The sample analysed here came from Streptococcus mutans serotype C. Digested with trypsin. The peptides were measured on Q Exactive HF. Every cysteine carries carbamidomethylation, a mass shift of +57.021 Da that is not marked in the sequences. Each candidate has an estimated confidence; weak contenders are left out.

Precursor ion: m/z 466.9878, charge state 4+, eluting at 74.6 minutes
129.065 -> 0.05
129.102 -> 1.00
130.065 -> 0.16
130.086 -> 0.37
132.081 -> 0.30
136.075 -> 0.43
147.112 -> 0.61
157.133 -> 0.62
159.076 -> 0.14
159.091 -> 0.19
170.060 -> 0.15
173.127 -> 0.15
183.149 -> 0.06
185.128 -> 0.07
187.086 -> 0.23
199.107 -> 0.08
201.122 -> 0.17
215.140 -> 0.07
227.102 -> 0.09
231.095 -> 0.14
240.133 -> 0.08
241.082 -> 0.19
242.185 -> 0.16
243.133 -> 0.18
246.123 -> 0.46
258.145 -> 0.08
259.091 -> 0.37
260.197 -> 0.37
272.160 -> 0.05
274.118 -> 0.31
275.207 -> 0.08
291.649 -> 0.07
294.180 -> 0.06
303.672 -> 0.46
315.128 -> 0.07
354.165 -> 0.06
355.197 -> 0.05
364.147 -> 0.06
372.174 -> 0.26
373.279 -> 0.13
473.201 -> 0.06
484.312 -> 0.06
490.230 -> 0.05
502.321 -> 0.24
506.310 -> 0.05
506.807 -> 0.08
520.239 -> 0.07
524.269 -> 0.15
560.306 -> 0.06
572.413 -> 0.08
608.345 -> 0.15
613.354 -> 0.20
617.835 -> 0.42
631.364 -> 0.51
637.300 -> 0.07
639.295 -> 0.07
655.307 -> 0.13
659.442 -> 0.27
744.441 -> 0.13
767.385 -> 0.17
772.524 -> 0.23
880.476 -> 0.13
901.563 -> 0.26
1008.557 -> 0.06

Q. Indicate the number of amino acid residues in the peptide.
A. The peptide has 15 residues.

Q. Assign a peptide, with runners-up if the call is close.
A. SWEEVPEKIKDTFEK
ID confidence: 99%

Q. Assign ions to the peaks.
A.
129.102 y1-H2O+
130.086 y1-NH3+
147.112 y1+
159.091 W immonium
246.123 a2+
258.145 y2-H2O+
274.118 b2+
355.197 int. PEK
364.147 int. DTF
524.269 y4+
560.306 y9-H2O++
617.835 y10++
639.295 y5+
767.385 y6+
880.476 y7+